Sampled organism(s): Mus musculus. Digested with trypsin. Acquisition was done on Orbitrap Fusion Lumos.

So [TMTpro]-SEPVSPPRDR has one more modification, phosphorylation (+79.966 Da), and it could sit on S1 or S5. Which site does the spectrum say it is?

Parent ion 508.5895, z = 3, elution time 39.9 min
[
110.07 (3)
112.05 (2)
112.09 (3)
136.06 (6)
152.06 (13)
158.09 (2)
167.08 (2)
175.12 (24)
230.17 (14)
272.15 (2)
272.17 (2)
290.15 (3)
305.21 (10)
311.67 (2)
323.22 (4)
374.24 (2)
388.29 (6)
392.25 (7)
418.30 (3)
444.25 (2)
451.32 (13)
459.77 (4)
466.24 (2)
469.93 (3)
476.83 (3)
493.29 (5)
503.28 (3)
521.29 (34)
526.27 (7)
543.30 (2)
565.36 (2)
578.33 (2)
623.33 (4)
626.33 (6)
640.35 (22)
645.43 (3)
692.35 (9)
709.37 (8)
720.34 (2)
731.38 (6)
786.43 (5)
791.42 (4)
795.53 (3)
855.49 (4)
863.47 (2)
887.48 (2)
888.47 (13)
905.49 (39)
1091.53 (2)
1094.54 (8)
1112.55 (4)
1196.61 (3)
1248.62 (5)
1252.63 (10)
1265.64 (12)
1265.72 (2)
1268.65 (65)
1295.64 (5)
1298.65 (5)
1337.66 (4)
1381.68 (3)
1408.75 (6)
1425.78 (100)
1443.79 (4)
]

Take b1 at 392.25 and b2 at 521.29: this evidence fits S5 and not S1. So it is S5: [TMTpro]-SEPVS[Phospho]PPRDR.

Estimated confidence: 0.99
Labelled peaks:
- immonium R-NH3, 112.09
- y1-NH3, 158.09
- y1, 175.12
- y4(2+), 272.15
- y2, 290.15
- whole tag, 305.21
- y5-H2O(2+), 311.67
- b1, 392.25
- internal PPRD, 466.24
- a2, 493.29
- b2-H2O, 503.28
- b2, 521.29
- y4-NH3, 526.27
- y4, 543.30
- y5-NH3, 623.33
- b9-H3PO4(2+), 626.33
- y5, 640.35
- y6-H3PO4, 709.37
- b5-H3PO4, 786.43
- y8-H3PO4, 905.49